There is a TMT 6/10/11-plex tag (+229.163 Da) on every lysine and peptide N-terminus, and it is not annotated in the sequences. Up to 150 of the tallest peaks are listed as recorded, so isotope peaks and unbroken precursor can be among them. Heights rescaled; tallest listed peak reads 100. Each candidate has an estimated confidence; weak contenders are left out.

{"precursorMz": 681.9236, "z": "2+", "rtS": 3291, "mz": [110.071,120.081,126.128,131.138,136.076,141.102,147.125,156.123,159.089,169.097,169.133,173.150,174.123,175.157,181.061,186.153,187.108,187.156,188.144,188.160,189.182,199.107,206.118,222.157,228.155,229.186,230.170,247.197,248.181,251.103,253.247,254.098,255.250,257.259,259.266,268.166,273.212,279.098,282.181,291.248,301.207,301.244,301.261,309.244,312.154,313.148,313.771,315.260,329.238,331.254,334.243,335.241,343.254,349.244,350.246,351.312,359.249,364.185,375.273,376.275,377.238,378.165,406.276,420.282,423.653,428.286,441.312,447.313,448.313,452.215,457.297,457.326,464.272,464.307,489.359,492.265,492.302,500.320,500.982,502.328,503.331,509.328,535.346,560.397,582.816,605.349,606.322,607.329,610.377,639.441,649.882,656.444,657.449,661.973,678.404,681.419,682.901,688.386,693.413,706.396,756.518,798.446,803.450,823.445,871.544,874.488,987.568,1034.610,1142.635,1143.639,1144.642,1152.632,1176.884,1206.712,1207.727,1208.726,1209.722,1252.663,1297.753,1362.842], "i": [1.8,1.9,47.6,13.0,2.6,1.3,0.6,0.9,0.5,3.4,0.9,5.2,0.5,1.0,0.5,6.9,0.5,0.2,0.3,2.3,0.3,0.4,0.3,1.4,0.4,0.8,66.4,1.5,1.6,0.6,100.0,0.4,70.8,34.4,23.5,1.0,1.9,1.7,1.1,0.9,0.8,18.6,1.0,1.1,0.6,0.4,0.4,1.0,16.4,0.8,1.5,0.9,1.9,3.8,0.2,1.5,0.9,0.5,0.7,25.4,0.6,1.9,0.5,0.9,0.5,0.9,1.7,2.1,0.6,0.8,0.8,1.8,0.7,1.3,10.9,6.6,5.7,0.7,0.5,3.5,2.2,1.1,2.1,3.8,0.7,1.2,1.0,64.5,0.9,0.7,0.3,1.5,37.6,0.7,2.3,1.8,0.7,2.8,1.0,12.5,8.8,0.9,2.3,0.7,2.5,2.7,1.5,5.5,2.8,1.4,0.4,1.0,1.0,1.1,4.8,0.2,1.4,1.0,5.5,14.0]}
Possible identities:
  VYDVPAIK - secure
Elemental formula: C59[13C]8H109N11[15N]2O16
Mass error: +0.2 ppm
Cleavages seen: 7 of 7
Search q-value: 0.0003
Protein match: 60S ribosomal protein L18 (KIW84_064091, A0A9D5AAL6)
Residues: 116-123
Precursor neutral mass: 1361.833 Da
Ion assignments: 126.128 [reporter] | 131.138 [reporter] | 136.076 [Y immonium] | 230.170 [whole tag] | 268.166 [internal-VPA] | 282.181 [internal-PAI] | 301.244 [a1] | 312.154 [internal-DVP] | 329.238 [b1] | 359.249 [y1-NH3] | 376.275 [y1] | 378.165 [internal-YDV] | 464.307 [a2] | 489.359 [y2] | 492.302 [b2] | 560.397 [y3] | 607.329 [b3] | 639.441 [y4-H2O] | 657.449 [y4] | 678.404 [a4] | 688.386 [b4-H2O] | 706.396 [b4] | 756.518 [y5] | 803.450 [b5] | 871.544 [y6] | 874.488 [b6] | 987.568 [b7] | 1034.610 [y7] | 1362.842 [parent]

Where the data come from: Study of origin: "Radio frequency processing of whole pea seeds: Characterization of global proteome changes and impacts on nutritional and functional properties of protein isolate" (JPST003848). The sample was prepared from Lathyrus oleraceus subsp. oleraceus. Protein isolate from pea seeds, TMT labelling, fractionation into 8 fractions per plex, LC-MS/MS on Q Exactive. Sample conditions: material: seed protein isolate. The protease used was trypsin. The instrument in this experiment was Q Exactive.